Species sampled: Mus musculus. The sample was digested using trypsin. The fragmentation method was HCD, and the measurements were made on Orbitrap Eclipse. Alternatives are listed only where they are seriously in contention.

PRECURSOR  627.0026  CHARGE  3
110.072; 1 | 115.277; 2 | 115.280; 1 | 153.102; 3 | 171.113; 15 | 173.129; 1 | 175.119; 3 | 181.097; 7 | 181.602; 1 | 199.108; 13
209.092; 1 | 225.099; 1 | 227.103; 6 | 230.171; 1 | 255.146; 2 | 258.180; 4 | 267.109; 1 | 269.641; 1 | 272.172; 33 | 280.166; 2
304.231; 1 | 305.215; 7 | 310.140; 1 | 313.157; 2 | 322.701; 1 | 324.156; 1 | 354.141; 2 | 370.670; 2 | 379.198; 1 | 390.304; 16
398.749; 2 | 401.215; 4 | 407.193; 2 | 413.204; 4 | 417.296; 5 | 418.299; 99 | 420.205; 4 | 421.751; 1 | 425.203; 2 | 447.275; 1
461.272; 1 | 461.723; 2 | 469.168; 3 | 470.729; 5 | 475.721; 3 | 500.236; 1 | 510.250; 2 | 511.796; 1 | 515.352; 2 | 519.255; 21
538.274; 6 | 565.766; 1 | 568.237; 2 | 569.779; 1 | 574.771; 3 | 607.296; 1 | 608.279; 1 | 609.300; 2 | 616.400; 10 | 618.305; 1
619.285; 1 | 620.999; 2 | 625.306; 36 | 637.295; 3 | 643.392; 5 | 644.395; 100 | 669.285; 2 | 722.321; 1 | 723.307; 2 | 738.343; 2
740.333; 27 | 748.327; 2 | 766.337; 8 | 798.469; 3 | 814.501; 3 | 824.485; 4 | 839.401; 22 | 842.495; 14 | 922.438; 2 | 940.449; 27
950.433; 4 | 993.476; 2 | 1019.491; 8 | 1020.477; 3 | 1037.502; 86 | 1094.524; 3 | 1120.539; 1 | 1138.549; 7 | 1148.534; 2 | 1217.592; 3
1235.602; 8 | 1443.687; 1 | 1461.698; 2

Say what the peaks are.
175.119 → y1
272.172 → y2
401.215 → y3
538.274 → y4
269.641 → y4^2
625.306 → y5
313.157 → y5^2
740.333 → y6
370.670 → y6^2
839.401 → y7
420.205 → y7^2
940.449 → y8
470.729 → y8^2
1037.502 → y9
519.255 → y9^2
1138.549 → y10
569.779 → y10^2
1235.602 → y11
618.305 → y11^2
1461.698 → y13
418.299 → b1
515.352 → b2
644.395 → b3
842.495 → b5
255.146 → y2-17
607.296 → y5-18
608.279 → y5-17
722.321 → y6-18
723.307 → y6-17
922.438 → y8-18
461.723 → y8-18^2
1019.491 → y9-18
1020.477 → y9-17
510.250 → y9-18^2
1120.539 → y10-18
1217.592 → y11-18
609.300 → y11-18^2
1443.687 → y13-18
824.485 → b5-18
390.304 → a1
616.400 → a3
814.501 → a5
620.999 → precursor-18^3
171.113 → int. PT-28
181.097 → int. PT-18
199.108 → int. PT
209.092 → int. PE-18
225.099 → int. SH
227.103 → int. PE
267.109 → int. HE
324.156 → int. PEP
354.141 → int. SHE
413.204 → int. PTVD
425.203 → int. PEPT
469.168 → int. DSHE
500.236 → int. PTVDS
637.295 → int. PTVDSH
110.072 → Imm-H
305.215 → intact tag

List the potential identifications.
[TMTpro]-IPEPTPTVDSHEPR
Assignment confidence: secure